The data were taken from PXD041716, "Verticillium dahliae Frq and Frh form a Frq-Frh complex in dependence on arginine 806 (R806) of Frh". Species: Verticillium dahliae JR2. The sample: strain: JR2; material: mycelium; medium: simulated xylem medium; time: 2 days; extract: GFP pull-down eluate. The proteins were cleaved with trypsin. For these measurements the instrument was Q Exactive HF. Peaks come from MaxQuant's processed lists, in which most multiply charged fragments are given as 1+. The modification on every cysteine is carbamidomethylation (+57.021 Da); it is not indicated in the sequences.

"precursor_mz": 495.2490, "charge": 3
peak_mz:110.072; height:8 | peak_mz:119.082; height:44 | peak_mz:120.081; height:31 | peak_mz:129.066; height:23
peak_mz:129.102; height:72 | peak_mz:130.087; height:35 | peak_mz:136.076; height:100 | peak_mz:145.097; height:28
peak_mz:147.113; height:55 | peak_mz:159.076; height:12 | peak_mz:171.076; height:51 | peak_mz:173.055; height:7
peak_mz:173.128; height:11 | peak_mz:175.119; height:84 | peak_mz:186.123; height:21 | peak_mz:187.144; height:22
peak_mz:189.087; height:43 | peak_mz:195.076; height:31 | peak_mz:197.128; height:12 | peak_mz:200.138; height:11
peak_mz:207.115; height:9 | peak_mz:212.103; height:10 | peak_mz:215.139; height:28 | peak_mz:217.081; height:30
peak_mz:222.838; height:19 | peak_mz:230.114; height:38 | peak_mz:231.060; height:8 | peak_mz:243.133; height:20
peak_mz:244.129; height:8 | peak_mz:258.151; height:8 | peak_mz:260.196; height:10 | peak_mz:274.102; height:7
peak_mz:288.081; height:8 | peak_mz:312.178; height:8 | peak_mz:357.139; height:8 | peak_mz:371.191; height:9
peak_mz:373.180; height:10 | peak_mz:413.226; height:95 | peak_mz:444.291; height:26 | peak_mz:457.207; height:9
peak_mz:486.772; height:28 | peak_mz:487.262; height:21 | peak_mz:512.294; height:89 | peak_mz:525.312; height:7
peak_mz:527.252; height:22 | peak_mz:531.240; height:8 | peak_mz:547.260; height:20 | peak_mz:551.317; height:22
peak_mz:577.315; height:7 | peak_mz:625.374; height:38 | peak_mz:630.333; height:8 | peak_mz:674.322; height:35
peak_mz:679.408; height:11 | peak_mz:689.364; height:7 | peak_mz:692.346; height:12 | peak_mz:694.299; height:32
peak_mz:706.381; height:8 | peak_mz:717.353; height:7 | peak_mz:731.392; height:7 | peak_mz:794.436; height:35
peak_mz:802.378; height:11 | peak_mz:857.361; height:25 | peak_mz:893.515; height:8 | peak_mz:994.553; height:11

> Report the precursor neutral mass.
1482.725 Da, found by subtracting 1.00728 from the m/z and multiplying the difference by 3.

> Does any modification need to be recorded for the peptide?
No.

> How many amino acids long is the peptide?
14 residues.

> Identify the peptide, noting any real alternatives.
TDDGTTVDKGYALK
Match confidence: 0.99

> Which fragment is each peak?
147.113 y1, 260.196 y2, 551.317 y5, 679.408 y6, 794.436 y7, 893.515 y8, 994.553 y9, 217.081 b2, 129.102 y1-H2O, 130.087 y1-NH3, 189.087 a2, 274.102 internal DGT, 288.081 internal DDG, 136.076 immonium Y

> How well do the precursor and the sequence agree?
The theoretical m/z is 495.2473, which gives an error of +3.3 ppm.

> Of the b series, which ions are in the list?
b2.

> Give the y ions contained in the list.
y1, y2, y5, y6, y7, y8 and y9.

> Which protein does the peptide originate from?
Malate synthase (VDGE_01774, A0A444S432), residues 527 to 540; the same sequence is also encoded elsewhere (other genes: 1).